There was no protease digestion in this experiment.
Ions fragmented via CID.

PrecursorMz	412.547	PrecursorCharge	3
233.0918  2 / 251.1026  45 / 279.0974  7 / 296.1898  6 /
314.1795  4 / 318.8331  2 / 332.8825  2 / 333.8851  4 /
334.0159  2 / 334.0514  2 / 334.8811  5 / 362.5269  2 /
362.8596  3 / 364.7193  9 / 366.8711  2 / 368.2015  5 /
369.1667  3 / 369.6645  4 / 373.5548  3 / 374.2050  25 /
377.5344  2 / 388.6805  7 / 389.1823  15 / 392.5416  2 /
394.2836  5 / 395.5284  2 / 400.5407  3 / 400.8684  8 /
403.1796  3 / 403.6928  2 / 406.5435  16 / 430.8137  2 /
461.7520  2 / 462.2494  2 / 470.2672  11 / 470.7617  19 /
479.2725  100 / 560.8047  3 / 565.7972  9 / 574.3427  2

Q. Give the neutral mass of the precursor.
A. 1234.619 Da, calculated as (m/z − 1.00728) × 3.

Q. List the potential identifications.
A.
1) DYQTHFRLR, probability 99%

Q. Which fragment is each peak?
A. a2+ at 251.1026, b2+ at 279.0974, y4++ at 296.1898, y5++ at 364.7193, y8+++ at 374.2050, prec-H2O+++ at 406.5435, y7-H2O++ at 470.2672, y7-NH3++ at 470.7617, y7++ at 479.2725, y8++ at 560.8047, y4-NH3+ at 574.3427